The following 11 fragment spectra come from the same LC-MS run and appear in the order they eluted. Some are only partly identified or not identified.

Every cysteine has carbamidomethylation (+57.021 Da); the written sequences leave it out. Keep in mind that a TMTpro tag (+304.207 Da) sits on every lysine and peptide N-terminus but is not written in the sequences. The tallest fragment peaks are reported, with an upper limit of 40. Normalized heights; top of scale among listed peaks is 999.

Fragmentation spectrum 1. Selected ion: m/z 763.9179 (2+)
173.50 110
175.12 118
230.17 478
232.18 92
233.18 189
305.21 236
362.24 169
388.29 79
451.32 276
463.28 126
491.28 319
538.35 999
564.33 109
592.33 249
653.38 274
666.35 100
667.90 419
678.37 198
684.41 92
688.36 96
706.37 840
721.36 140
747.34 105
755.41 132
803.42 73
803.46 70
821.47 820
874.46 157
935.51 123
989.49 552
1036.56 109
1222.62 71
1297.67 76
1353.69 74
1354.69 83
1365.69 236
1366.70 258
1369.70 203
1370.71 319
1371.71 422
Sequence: GETGGSGEPK (fair, 65%) / another sequence or form (speculative, 35%)
Precursor neutral mass: 1525.821 Da
Fragment assignments:
173.50 110 ?
175.12 118 ?
230.17 478 ?
232.18 92 ?
233.18 189 ?
305.21 236 cleaved tag
362.24 169 b1+
388.29 79 ?
451.32 276 y1+
463.28 126 a2+
491.28 319 b2+
538.35 999 ?
564.33 109 a3+
592.33 249 b3+
653.38 274 ?
666.35 100 ?
667.90 419 ?
678.37 198 a5+
684.41 92 ?
688.36 96 b5-H2O+
706.37 840 b5+
721.36 140 ?
747.34 105 ?
755.41 132 precursor-NH3++
803.42 73 ?
803.46 70 y5-H2O+
821.47 820 y5+
874.46 157 ?
935.51 123 y7+
989.49 552 ?
1036.56 109 y8+
1222.62 71 ?
1297.67 76 ?
1353.69 74 ?
1354.69 83 ?
1365.69 236 ?
1366.70 258 ?
1369.70 203 ?
1370.71 319 ?
1371.71 422 ?

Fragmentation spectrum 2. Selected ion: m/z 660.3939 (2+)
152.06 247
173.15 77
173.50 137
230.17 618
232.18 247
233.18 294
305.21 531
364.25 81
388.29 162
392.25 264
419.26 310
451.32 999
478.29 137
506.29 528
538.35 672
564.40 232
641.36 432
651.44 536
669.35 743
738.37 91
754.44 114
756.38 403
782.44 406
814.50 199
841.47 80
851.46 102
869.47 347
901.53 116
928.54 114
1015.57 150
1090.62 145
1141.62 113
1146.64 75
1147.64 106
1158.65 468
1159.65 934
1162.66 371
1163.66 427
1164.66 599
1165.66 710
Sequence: GGSYSIK (fair, 65%) / GGSYSLK (speculative, 15%) / another sequence or form (speculative, 20%)
Precursor neutral mass: 1318.773 Da
Fragment assignments under the best match:
152.06 247 ?
173.15 77 ?
173.50 137 ?
230.17 618 ?
232.18 247 ?
233.18 294 ?
305.21 531 cleaved tag
364.25 81 ?
388.29 162 ?
392.25 264 ?
419.26 310 b2+
451.32 999 y1+
478.29 137 a3+
506.29 528 b3+
538.35 672 ?
564.40 232 y2+
641.36 432 a4+
651.44 536 y3+
669.35 743 b4+
738.37 91 b5-H2O+
754.44 114 ?
756.38 403 b5+
782.44 406 ?
814.50 199 y4+
841.47 80 a6+
851.46 102 b6-H2O+
869.47 347 b6+
901.53 116 y5+
928.54 114 ?
1015.57 150 ?
1090.62 145 ?
1141.62 113 ?
1146.64 75 ?
1147.64 106 ?
1158.65 468 ?
1159.65 934 ?
1162.66 371 ?
1163.66 427 ?
1164.66 599 ?
1165.66 710 ?

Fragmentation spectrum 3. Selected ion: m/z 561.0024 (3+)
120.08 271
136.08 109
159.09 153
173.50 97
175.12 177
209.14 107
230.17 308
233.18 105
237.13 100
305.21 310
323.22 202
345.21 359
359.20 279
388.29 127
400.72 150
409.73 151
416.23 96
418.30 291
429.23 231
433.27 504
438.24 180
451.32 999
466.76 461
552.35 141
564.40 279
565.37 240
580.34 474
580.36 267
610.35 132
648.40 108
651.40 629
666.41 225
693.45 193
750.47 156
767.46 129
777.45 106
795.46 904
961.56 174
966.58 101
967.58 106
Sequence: QFHTGIEIK (firm, 98%)
Formula: C65[13C]14H127N15[15N]4O20
Precursor neutral mass: 1679.985 Da
Residues whose order the peaks leave open: none
Fragment assignments:
120.08 271 imm F
136.08 109 ?
159.09 153 ?
173.50 97 ?
175.12 177 ?
209.14 107 ?
230.17 308 ?
233.18 105 ?
237.13 100 ?
305.21 310 cleaved tag
323.22 202 ?
345.21 359 ?
359.20 279 b3++
388.29 127 ?
400.72 150 b4-H2O++
409.73 151 b4++
416.23 96 ?
418.30 291 ?
429.23 231 b5-H2O++
433.27 504 b1+
438.24 180 b5++
451.32 999 y1+
466.76 461 ?
552.35 141 a2+
564.40 279 y2+
565.37 240 ?
580.34 474 b2+
580.36 267 ?
610.35 132 ?
648.40 108 ?
651.40 629 ?
666.41 225 ?
693.45 193 y3+
750.47 156 ?
767.46 129 ?
777.45 106 ?
795.46 904 ?
961.56 174 ?
966.58 101 ?
967.58 106 ?

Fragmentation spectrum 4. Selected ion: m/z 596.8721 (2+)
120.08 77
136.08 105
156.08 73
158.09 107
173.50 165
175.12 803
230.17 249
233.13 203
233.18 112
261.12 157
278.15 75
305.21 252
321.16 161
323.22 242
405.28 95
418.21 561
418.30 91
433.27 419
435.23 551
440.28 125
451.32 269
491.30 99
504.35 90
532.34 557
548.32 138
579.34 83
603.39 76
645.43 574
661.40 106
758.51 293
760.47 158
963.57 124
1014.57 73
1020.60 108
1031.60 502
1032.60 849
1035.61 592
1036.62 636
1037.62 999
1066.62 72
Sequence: AGVLLLM[Oxidation]R (tentative, 60%) / another sequence or form (tentative, 40%)
Precursor neutral mass: 1191.730 Da
Fragment assignments:
120.08 77 ?
136.08 105 ?
156.08 73 ?
158.09 107 y1-NH3+
173.50 165 ?
175.12 803 y1+
230.17 249 ?
233.13 203 ?
233.18 112 ?
261.12 157 ?
278.15 75 ?
305.21 252 cleaved tag
321.16 161 ?
323.22 242 ?
405.28 95 a2+
418.21 561 y3-NH3+
418.30 91 ?
433.27 419 b2+
435.23 551 y3+
440.28 125 ?
451.32 269 ?
491.30 99 ?
504.35 90 a3+
532.34 557 b3+
548.32 138 y4+
579.34 83 ?
603.39 76 ?
645.43 574 b4+
661.40 106 y5+
758.51 293 b5+
760.47 158 y6+
963.57 124 ?
1014.57 73 ?
1020.60 108 ?
1031.60 502 ?
1032.60 849 ?
1035.61 592 ?
1036.62 636 ?
1037.62 999 ?
1066.62 72 ?

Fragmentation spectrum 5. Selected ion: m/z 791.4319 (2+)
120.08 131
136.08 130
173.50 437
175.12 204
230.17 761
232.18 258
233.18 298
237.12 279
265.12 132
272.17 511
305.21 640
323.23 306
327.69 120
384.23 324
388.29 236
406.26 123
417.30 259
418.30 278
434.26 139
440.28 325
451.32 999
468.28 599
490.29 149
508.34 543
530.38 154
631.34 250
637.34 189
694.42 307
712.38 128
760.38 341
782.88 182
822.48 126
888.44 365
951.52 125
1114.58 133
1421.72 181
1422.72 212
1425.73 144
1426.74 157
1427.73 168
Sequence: YYEIEEK (tentative, 45%) / YYAGWADK (speculative, 5%) / another sequence or form (tentative, 50%)
Precursor neutral mass: 1580.849 Da
Fragment assignments under the best match:
120.08 131 ?
136.08 130 imm Y
173.50 437 ?
175.12 204 ?
230.17 761 ?
232.18 258 ?
233.18 298 ?
237.12 279 ?
265.12 132 ?
272.17 511 ?
305.21 640 cleaved tag
323.23 306 ?
327.69 120 ?
384.23 324 ?
388.29 236 ?
406.26 123 ?
417.30 259 ?
418.30 278 ?
434.26 139 ?
440.28 325 a1+
451.32 999 y1+
468.28 599 b1+
490.29 149 ?
508.34 543 ?
530.38 154 ?
631.34 250 b2+
637.34 189 ?
694.42 307 ?
712.38 128 ?
760.38 341 b3+
782.88 182 ?
822.48 126 ?
888.44 365 ?
951.52 125 ?
1114.58 133 ?
1421.72 181 ?
1422.72 212 ?
1425.73 144 ?
1426.74 157 ?
1427.73 168 ?

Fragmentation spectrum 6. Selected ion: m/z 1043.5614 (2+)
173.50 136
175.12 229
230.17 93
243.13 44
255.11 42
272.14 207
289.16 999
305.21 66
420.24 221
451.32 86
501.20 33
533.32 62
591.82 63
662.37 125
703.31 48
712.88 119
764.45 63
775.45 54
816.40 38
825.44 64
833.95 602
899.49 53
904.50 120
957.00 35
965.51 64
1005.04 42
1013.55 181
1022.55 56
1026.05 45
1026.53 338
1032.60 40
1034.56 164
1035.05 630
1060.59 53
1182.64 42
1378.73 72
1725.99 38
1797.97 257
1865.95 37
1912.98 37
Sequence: DLEIERPILGQNDNR (firm, 99%)
Formula: C82[13C]7H149N25[15N]2O30
Precursor neutral mass: 2085.108 Da
Residues whose order the peaks leave open: P7-I8, G10-D13
Fragment assignments:
173.50 136 ?
175.12 229 y1+
230.17 93 ?
243.13 44 int LE
255.11 42 ?
272.14 207 y2-NH3+
289.16 999 y2+
305.21 66 cleaved tag
420.24 221 b1+
451.32 86 ?
501.20 33 y4-NH3+
533.32 62 b2+
591.82 63 y10++
662.37 125 b3+
703.31 48 y6+
712.88 119 y12++
764.45 63 ?
775.45 54 b4+
816.40 38 y7+
825.44 64 y14-NH3++
833.95 602 y14++
899.49 53 b13++
904.50 120 b5+
957.00 35 ?
965.51 64 ?
1005.04 42 ?
1013.55 181 ?
1022.55 56 ?
1026.05 45 ?
1026.53 338 y9+
1032.60 40 a6+
1034.56 164 precursor-H2O++
1035.05 630 precursor-NH3++
1060.59 53 b6+
1182.64 42 y10+
1378.73 72 ?
1725.99 38 ?
1797.97 257 b13+
1865.95 37 ?
1912.98 37 ?

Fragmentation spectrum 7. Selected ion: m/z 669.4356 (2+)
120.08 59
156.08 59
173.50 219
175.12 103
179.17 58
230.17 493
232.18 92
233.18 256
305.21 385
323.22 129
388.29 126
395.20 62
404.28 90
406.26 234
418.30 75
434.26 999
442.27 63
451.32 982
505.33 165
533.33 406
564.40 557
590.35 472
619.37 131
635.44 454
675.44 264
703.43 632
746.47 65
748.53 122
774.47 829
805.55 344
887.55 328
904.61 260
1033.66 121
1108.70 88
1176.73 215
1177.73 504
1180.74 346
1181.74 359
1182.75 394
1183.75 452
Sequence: EVGLALK (good, 90%)
Formula: C49[13C]14H110N10[15N]4O16
Precursor neutral mass: 1336.857 Da
Residues whose order the peaks leave open: none
Fragment assignments:
120.08 59 ?
156.08 59 ?
173.50 219 ?
175.12 103 ?
179.17 58 ?
230.17 493 ?
232.18 92 ?
233.18 256 ?
305.21 385 cleaved tag
323.22 129 ?
388.29 126 ?
395.20 62 ?
404.28 90 ?
406.26 234 a1+
418.30 75 ?
434.26 999 b1+
442.27 63 ?
451.32 982 y1+
505.33 165 a2+
533.33 406 b2+
564.40 557 y2+
590.35 472 b3+
619.37 131 ?
635.44 454 y3+
675.44 264 a4+
703.43 632 b4+
746.47 65 a5+
748.53 122 y4+
774.47 829 b5+
805.55 344 y5+
887.55 328 b6+
904.61 260 y6+
1033.66 121 ?
1108.70 88 ?
1176.73 215 ?
1177.73 504 ?
1180.74 346 ?
1181.74 359 ?
1182.75 394 ?
1183.75 452 ?

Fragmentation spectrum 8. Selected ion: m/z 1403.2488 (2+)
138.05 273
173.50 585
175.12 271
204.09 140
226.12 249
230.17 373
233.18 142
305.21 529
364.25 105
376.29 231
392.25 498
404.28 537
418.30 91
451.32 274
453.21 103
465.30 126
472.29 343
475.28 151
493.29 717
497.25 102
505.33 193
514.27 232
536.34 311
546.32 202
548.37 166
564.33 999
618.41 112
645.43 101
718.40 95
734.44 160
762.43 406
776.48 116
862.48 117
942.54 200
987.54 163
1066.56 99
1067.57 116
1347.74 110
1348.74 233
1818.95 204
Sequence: VTLGTLNLSSENSAGDLLTTPQNR (good, 90%)
Formula: C112[13C]7H202N32[15N]2O43
Precursor neutral mass: 2804.483 Da
Residues whose order the peaks leave open: G4-T5, L6-D16, L17-T20, P21-N23
Fragment assignments:
138.05 273 ?
173.50 585 ?
175.12 271 y1+
204.09 140 ?
226.12 249 ?
230.17 373 ?
233.18 142 ?
305.21 529 cleaved tag
364.25 105 ?
376.29 231 a1+
392.25 498 ?
404.28 537 b1+
418.30 91 ?
451.32 274 ?
453.21 103 ?
465.30 126 ?
472.29 343 ?
475.28 151 ?
493.29 717 ?
497.25 102 y4-NH3+
505.33 193 b2+
514.27 232 y4+
536.34 311 ?
546.32 202 ?
548.37 166 ?
564.33 999 ?
618.41 112 b3+
645.43 101 ?
718.40 95 ?
734.44 160 ?
762.43 406 ?
776.48 116 b5+
862.48 117 ?
942.54 200 y8+
987.54 163 ?
1066.56 99 ?
1067.57 116 ?
1347.74 110 ?
1348.74 233 ?
1818.95 204 ?

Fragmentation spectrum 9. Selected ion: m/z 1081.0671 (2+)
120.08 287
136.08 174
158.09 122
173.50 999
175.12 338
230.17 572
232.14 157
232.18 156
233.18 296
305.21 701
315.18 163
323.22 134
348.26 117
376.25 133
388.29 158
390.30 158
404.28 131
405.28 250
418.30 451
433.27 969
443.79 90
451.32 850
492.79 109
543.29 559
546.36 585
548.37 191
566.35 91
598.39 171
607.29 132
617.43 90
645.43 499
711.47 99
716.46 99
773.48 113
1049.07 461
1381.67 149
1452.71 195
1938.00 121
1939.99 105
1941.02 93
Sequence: QLVAGINYYLDVEM[Oxidation]GR (good, 95%)
Formula: C90[13C]7H154N22[15N]2O29S
Precursor neutral mass: 2160.120 Da
Residues whose order the peaks leave open: I6-D11, V12-M14
Fragment assignments:
120.08 287 ?
136.08 174 imm Y
158.09 122 y1-NH3+
173.50 999 ?
175.12 338 y1+
230.17 572 ?
232.14 157 y2+
232.18 156 ?
233.18 296 ?
305.21 701 cleaved tag
315.18 163 y3-CH4SO+
323.22 134 ?
348.26 117 ?
376.25 133 ?
388.29 158 ?
390.30 158 ?
404.28 131 ?
405.28 250 a1+
418.30 451 ?
433.27 969 b1+
443.79 90 ?
451.32 850 ?
492.79 109 ?
543.29 559 y5-CH4SO+
546.36 585 b2+
548.37 191 ?
566.35 91 ?
598.39 171 ?
607.29 132 y5+
617.43 90 a3+
645.43 499 b3+
711.47 99 ?
716.46 99 b4+
773.48 113 b5+
1049.07 461 precursor-CH4SO++
1381.67 149 y12-CH4SO+
1452.71 195 y13-CH4SO+
1938.00 121 ?
1939.99 105 ?
1941.02 93 ?

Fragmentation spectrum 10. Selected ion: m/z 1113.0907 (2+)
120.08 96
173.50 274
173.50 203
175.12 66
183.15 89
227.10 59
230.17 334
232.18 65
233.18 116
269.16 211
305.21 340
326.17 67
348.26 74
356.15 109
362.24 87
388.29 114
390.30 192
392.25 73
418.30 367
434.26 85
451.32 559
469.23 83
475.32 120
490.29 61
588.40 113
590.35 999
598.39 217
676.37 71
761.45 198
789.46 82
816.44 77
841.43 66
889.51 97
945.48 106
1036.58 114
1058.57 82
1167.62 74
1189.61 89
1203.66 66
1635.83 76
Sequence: LGDPEELMFQYFK (firm, 99%)
Formula: C92[13C]14H159N17[15N]4O28S
Precursor neutral mass: 2224.167 Da
Residues whose order the peaks leave open: P4-E5
Fragment assignments:
120.08 96 imm F
173.50 274 ?
173.50 203 ?
175.12 66 ?
183.15 89 ?
227.10 59 int PE
230.17 334 ?
232.18 65 ?
233.18 116 ?
269.16 211 ?
305.21 340 cleaved tag
326.17 67 ?
348.26 74 ?
356.15 109 int PEE
362.24 87 ?
388.29 114 ?
390.30 192 a1+
392.25 73 ?
418.30 367 b1+
434.26 85 ?
451.32 559 y1+
469.23 83 int PEEL
475.32 120 b2+
490.29 61 ?
588.40 113 ?
590.35 999 b3+
598.39 217 y2+
676.37 71 ?
761.45 198 y3+
789.46 82 ?
816.44 77 b5+
841.43 66 ?
889.51 97 y4+
945.48 106 b6+
1036.58 114 y5+
1058.57 82 b7+
1167.62 74 y6+
1189.61 89 b8+
1203.66 66 ?
1635.83 76 y10+

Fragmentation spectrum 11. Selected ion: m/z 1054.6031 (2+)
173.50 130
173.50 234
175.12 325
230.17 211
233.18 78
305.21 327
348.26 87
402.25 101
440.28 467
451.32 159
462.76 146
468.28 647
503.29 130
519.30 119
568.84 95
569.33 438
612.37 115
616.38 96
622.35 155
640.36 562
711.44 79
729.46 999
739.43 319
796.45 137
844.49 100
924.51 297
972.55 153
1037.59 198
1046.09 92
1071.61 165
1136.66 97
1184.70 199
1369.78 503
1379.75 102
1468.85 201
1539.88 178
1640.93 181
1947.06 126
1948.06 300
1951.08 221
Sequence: YTAVGQLVQDLLTQVR (firm, 99%)
Formula: C88[13C]7H159N23[15N]2O28
Precursor neutral mass: 2107.192 Da
Residues whose order the peaks leave open: Q14-V15
Fragment assignments:
173.50 130 ?
173.50 234 ?
175.12 325 y1+
230.17 211 ?
233.18 78 ?
305.21 327 cleaved tag
348.26 87 ?
402.25 101 y3+
440.28 467 a1+
451.32 159 ?
462.76 146 ?
468.28 647 b1+
503.29 130 y4+
519.30 119 ?
568.84 95 ?
569.33 438 b2+
612.37 115 a3+
616.38 96 y5+
622.35 155 b3-H2O+
640.36 562 b3+
711.44 79 a4+
729.46 999 y6+
739.43 319 b4+
796.45 137 b5+
844.49 100 y7+
924.51 297 b6+
972.55 153 y8+
1037.59 198 b7+
1046.09 92 precursor-NH3++
1071.61 165 y9+
1136.66 97 b8+
1184.70 199 y10+
1369.78 503 y12+
1379.75 102 b10+
1468.85 201 y13+
1539.88 178 y14+
1640.93 181 y15+
1947.06 126 ?
1948.06 300 ?
1951.08 221 ?

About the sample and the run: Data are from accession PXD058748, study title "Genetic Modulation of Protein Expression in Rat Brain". Taxonomy: Rattus norvegicus. Sample conditions: material: whole brain. Digestion protease: trypsin. MS/MS on Orbitrap Fusion, fragmentation by HCD.